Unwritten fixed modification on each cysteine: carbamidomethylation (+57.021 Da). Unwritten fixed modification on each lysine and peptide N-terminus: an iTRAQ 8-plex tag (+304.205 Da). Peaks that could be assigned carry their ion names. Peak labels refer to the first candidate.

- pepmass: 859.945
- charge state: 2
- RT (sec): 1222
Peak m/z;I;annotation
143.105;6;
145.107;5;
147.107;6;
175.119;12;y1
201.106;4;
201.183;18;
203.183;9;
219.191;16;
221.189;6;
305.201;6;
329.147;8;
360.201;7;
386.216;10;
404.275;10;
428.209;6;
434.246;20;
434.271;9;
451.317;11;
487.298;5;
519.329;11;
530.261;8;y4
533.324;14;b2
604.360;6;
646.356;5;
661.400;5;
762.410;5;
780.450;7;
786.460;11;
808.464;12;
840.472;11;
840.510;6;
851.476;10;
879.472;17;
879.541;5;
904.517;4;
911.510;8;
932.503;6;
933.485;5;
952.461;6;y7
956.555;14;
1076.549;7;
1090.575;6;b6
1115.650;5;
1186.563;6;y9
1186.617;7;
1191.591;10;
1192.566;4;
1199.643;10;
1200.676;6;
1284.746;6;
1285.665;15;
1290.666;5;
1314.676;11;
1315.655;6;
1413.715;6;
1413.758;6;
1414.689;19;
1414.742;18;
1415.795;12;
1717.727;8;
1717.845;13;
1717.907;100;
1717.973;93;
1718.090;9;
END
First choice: EVYAHWVPEER (90%)
Mods: only the fixed ones
Formula: C72[13C]7H115N20[15N]O22
Order not shown by the fragments: E1-V2, Y3-A4, H5-W6, P8-E10

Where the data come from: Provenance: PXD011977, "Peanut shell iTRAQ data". Biological source: Arachis hypogaea. Protein digestion was performed with trypsin. Mass spectrometer: TripleTOF 5600.